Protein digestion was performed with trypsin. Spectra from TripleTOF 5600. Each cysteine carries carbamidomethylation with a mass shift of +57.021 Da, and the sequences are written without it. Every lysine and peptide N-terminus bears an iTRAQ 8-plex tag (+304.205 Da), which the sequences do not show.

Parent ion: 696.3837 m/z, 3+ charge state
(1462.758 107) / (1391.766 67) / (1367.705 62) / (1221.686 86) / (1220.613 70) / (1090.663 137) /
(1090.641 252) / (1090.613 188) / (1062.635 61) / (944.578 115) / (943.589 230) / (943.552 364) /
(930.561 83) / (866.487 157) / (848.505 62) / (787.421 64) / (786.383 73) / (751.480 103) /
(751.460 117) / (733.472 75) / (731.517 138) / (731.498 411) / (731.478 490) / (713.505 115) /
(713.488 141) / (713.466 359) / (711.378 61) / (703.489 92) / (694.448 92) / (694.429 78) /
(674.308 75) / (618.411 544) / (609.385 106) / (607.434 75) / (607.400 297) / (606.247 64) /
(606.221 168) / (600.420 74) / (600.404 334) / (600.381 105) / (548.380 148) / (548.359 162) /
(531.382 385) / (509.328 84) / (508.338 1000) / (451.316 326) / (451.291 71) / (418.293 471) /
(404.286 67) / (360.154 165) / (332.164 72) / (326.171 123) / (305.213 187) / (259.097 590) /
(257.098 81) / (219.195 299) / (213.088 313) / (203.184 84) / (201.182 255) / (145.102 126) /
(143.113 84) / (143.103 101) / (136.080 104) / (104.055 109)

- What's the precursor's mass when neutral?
  Using (m/z − 1.00728) × 3, the mass is 2086.129 Da.

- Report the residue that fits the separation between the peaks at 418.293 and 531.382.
  That is a gap of 113.089, so it matches leucine or isoleucine (L/I) (residue mass 113.084).

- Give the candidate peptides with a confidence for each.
  LLSLPDFMDGSVGK 0.99

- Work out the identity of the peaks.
  y1+ +K = 451.316, y2+ +G = 508.338, y3+ +V = 607.400, y4+ +S = 694.448, y5+ +G = 751.460, y6+ +D = 866.487, b1+ +L = 418.293, b2+ +L = 531.382, b3+ +S = 618.411, b4+ +L = 731.498, b6+ +PD = 943.589, b7+ +F = 1090.641, b8+ +M = 1221.686, b3-H2O+ = 600.404, b4-H2O+ = 713.488, b11-H2O+ = 1462.758, internal-PD = 213.088, internal-LPD = 326.171, internal-PDF = 360.154, internal-PDFMD = 606.221, imm M = 104.055, whole tag = 305.213

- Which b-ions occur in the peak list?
  b1, b2, b3, b4, b6, b7 and b8.

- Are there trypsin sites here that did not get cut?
  Missed sites: 0.

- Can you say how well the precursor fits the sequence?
  The m/z should be 696.3937 in theory, so the error is -14.4 ppm.